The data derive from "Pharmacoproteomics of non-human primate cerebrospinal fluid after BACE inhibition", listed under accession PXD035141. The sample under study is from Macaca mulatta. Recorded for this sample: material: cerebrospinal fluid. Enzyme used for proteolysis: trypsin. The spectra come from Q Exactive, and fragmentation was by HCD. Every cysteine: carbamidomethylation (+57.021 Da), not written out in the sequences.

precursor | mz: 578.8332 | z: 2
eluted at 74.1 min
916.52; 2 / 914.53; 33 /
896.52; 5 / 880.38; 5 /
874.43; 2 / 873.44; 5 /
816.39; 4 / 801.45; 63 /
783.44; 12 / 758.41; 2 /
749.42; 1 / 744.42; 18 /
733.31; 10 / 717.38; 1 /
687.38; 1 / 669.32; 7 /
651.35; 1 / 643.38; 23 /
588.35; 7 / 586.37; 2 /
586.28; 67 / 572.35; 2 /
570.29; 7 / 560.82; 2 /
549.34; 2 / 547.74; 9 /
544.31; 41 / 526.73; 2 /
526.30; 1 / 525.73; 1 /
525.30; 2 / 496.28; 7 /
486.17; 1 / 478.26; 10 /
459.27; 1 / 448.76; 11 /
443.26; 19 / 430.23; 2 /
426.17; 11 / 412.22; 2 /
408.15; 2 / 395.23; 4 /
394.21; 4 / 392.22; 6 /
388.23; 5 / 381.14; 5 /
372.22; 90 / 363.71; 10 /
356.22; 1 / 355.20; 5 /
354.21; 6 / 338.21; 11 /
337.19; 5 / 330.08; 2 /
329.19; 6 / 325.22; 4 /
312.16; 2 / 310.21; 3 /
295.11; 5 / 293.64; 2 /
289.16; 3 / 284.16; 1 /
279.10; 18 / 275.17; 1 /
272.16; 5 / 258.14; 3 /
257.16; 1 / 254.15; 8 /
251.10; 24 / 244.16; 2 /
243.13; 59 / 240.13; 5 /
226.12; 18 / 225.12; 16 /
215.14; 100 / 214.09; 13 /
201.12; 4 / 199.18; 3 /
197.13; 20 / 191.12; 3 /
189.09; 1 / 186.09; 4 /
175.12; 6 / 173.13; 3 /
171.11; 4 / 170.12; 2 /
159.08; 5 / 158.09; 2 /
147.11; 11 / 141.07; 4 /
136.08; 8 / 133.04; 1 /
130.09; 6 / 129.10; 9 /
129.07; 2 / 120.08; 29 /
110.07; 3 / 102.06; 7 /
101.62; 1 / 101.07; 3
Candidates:
- ELLGTVTAPQK - 99%
Chemical formula: C51H89N13O17
Share of listed intensity explained: 63%
Backbone bonds with an ion: 9 of 10
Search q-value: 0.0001
Measured neutral mass: 1155.652 Da
Stretches of unproven order: E1-L2
Fragment ions: 215.14 is a2; 372.22 is y3; 801.45 is y8; 243.13 is b2; 544.31 is y5; 914.53 is y9; 643.38 is y6; 443.26 is y4; 744.42 is y7; 226.12 is internal PQ; 225.12 is b2-H2O; 783.44 is y8-H2O; 338.21 is b3-H2O; 448.76 is y9-H2O++; 147.11 is y1; 363.71 is y7-H2O++; 129.10 is y1-H2O; 254.15 is internal LGT-H2O; 496.28 is b5-H2O; 102.06 is a1; 392.22 is y8-H2O++; 354.21 is y3-H2O; 130.09 is y1-NH3; 896.52 is y9-H2O; 272.16 is internal LGT; 355.20 is y3-NH3; 159.08 is internal GT; 171.11 is internal LG; 201.12 is internal TV; 395.23 is b4-H2O; 141.07 is internal GT-H2O; 258.14 is y2-NH3; 101.07 is imm. Q; 173.13 is internal TV-CO; 275.17 is y2; 257.16 is y2-H2O; 356.22 is b3; 526.30 is y5-H2O
Looks chimeric with: DYFM(ox)PCPGR/2 at m/z 579.74, with 175.12 is y1; 279.10 is b2; 329.19 is y3; 426.17 is b3; 586.28 is y5; 733.31 is y6; 880.38 is y7